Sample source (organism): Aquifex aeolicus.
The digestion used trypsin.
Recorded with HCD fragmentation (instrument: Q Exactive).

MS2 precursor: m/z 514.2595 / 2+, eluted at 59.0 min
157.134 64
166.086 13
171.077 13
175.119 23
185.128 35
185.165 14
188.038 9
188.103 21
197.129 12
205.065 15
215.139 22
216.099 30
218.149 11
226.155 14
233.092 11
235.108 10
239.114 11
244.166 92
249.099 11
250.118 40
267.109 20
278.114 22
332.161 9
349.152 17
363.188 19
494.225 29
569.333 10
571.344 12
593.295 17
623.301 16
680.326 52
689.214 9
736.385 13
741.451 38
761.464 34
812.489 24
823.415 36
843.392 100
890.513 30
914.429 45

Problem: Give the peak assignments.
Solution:
- y3 +SEK, 363.188
- y4 +M, 494.225
- y5 +V, 593.295
- y6 +S, 680.326
- y7 +Y, 843.392
- y8 +A, 914.429
- b2 +LA, 185.128
- a2, 157.134

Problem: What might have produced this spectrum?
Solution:
1) LAYSVMSEK (prob. 99%)

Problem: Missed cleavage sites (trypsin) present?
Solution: No, none.

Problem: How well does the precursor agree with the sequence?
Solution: Taking 514.2601 as the calculated m/z, the error equals -1.1 ppm.